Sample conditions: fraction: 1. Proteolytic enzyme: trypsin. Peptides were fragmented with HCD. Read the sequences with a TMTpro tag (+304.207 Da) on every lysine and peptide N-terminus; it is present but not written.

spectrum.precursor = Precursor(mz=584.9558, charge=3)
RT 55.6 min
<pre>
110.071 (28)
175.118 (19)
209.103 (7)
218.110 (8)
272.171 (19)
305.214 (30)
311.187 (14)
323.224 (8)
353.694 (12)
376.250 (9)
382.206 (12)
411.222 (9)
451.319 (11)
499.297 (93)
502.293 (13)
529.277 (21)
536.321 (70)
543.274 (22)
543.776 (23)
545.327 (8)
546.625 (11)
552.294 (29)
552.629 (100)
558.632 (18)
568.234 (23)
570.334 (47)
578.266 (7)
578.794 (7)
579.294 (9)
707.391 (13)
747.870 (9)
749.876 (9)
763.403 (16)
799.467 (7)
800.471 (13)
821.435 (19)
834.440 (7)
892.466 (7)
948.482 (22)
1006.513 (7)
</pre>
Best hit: AGS[+79.9663]FGGAGGHAPGVAR
Est. probability: 99%
Mods: phosphorylation on S3
Share of listed intensity explained: 53%
Backbone bonds with an ion: 8 of 15
Precursor neutral mass: 1751.846 Da
Peptide ends: one end was not made by the enzyme
Order taken from the database: G2-F4, P12-A15
Peak identities:
- 499.297: y5
- 570.334: y6
- 305.214: whole tag
- 552.294: parent-H3PO4+++
- 110.071: imm(H)
- 543.776: b10-H3PO4++ 13C
- 948.482: b9-H3PO4
- 543.274: b10-H3PO4++
- 175.118: y1
- 821.435: y9
- 763.403: b6-H3PO4
- 707.391: y7
- 502.293: b3-H3PO4
- 579.294: b11-H3PO4++ 13C
- 376.250: b1
- 411.222: y9++
- 892.466: y10
- 209.103: int. HA
- 1006.513: y12
- 834.440: b7-H3PO4
- 578.794: b11-H3PO4++